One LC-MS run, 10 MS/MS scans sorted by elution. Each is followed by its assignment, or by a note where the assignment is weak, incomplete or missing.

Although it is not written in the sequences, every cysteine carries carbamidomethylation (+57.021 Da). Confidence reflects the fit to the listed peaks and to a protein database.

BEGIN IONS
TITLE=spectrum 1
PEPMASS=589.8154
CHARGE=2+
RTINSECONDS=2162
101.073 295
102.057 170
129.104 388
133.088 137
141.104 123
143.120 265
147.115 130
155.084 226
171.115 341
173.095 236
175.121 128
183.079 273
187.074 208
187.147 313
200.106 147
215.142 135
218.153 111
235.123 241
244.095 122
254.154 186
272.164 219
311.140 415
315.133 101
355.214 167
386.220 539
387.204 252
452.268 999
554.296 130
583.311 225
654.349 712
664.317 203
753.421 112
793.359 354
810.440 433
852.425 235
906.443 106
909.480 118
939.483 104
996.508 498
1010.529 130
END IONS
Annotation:
147.115,y1
909.480,y8
1010.529,y9
554.296,y10++
141.104,a2
Candidate: APTGYVLNTDK (0.90)

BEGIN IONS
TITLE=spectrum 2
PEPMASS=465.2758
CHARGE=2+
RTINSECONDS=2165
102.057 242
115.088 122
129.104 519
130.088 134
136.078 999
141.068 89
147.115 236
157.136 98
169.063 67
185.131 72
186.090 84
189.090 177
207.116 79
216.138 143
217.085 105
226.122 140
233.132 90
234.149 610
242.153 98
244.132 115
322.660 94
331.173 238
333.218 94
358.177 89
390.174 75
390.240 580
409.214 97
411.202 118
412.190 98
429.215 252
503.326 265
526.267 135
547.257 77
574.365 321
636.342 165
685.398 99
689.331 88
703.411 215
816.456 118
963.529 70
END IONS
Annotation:
147.115,y1
816.456,y7
130.088,y1-NH3
Candidate: INDEVIVK (0.90)

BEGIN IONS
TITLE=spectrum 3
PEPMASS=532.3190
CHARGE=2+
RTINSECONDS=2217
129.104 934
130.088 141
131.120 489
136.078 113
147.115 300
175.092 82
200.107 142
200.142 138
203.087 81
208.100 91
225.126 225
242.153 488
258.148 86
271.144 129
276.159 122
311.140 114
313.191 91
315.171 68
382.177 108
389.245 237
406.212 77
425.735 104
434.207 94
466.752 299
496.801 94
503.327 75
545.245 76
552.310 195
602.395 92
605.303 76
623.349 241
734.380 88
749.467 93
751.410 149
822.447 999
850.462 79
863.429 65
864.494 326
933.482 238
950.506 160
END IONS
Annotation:
147.115,y1
503.327,y5
602.395,y6
749.467,y7
864.494,y8
496.801,y9++
200.142,b2
315.171,b3
129.104,y1-H2O
130.088,y1-NH3
Candidate: AKDFVTAAIK (0.99)

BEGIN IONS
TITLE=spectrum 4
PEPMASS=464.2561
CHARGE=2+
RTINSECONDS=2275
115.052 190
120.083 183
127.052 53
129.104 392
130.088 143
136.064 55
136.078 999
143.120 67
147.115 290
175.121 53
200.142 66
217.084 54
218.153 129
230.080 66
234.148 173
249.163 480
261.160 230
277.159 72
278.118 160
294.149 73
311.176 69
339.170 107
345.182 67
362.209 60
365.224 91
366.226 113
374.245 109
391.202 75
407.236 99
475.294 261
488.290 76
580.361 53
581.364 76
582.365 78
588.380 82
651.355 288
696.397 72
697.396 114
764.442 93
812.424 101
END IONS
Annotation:
147.115,y1
261.160,y2
374.245,y3
488.290,y4
651.355,y5
764.442,y6
277.159,b2
129.104,y1-H2O
130.088,y1-NH3
249.163,a2
278.118,int YN
391.202,int LYN
136.078,Y immonium
Candidate: YLYNINK (0.99)

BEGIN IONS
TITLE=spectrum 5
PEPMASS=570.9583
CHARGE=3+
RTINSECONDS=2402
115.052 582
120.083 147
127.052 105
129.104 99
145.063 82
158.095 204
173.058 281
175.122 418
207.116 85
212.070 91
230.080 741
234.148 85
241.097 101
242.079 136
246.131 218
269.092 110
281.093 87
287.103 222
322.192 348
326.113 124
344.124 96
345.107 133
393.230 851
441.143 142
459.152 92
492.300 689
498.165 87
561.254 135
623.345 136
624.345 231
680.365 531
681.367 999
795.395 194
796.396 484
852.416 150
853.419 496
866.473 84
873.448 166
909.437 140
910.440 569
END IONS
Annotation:
234.148,y2
873.448,y7
120.083,F immonium
Candidate: VETHGQSVSFEYISK (0.60)

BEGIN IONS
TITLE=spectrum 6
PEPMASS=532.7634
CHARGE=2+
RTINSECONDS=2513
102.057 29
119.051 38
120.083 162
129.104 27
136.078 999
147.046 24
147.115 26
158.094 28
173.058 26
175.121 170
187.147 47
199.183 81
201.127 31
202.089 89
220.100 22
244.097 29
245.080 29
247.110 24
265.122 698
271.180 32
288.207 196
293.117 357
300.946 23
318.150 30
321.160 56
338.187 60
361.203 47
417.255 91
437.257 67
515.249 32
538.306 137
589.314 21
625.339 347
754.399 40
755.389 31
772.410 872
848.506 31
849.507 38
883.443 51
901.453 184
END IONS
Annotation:
175.121,y1
338.187,y2
437.257,y3
538.306,y4
625.339,y5
772.410,y6
901.453,y7
293.117,b2
158.094,y1-NH3
321.160,y2-NH3
754.399,y6-H2O
755.389,y6-NH3
883.443,y7-H2O
265.122,a2
201.127,int TV
102.057,E immonium
120.083,F immonium
136.078,Y immonium
Candidate: YEFSTVYR (0.99)

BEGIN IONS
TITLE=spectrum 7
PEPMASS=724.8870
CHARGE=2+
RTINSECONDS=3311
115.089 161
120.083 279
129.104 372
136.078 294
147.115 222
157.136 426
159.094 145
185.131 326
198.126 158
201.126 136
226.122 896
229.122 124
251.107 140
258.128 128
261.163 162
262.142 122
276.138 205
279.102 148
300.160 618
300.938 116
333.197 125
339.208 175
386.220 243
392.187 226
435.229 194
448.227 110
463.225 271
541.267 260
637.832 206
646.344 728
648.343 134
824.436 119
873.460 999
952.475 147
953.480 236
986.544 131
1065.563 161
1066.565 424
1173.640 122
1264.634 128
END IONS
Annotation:
147.115,y1
333.197,y2
448.227,y3
648.343,y5
873.460,y7
986.544,y8
1264.634,y10
185.131,b2
300.160,b3
463.225,b4
129.104,y1-H2O
157.136,a2
435.229,a4
339.208,int LPQ
392.187,int LDY
541.267,int PQSID
136.078,Y immonium
159.094,W immonium
Candidate: ALDYLPQSIDWK (0.99)

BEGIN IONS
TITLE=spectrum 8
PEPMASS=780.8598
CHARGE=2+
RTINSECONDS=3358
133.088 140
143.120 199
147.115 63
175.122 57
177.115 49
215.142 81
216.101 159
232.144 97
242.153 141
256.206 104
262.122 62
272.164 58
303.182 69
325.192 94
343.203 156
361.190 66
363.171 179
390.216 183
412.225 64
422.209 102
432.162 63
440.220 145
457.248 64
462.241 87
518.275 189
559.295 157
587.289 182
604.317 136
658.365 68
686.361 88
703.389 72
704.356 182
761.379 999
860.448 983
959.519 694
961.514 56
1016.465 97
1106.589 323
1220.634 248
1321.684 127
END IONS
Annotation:
147.115,y1
1016.465,y9
432.162,b4
462.241,y4-H2O
Candidate: MGDQIGSFMNDAFK (0.60)

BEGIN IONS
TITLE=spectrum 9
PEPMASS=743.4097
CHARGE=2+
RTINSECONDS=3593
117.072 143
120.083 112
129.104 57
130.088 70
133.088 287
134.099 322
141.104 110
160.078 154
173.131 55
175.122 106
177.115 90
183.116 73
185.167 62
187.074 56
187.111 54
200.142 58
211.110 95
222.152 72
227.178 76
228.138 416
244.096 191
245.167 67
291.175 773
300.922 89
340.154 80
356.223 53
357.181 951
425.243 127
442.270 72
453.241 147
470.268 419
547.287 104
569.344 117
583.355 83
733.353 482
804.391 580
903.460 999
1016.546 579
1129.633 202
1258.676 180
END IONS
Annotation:
175.122,y1
547.287,y3
733.353,y5
804.391,y6
903.460,y7
1016.546,y8
1129.633,y9
1258.676,y10
228.138,b2
357.181,b3
470.268,b4
583.355,b5
211.110,b2-NH3
340.154,b3-NH3
453.241,b4-NH3
200.142,a2
442.270,a4
187.074,int GE
227.178,int LI
244.096,int NE
356.223,int ELI
Candidate: INELIVAGEWWR (0.99)

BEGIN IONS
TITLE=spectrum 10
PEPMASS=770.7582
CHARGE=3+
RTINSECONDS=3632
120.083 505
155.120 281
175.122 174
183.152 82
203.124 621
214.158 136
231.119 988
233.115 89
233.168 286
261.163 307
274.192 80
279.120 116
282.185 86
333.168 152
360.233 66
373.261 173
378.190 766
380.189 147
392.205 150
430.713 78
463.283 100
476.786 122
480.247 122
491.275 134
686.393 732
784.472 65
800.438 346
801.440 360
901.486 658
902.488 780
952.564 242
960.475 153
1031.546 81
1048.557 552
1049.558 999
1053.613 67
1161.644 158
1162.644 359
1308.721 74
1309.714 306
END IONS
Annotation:
784.472,y6
952.564,y8
476.786,y8++
1053.613,y9
120.083,F immonium
Candidate: [Gln->pyro-Glu]-QIAAM[Oxidation]HPEVPLATPALLFYTK (0.60)

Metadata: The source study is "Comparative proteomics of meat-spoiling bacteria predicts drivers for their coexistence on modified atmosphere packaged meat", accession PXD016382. Recorded for this sample: material: bacterial cells; medium: meat simulation medium; time: exponential growth phase. Digestion enzyme: trypsin. Instrument and fragmentation method: Q Exactive HF-X, HCD.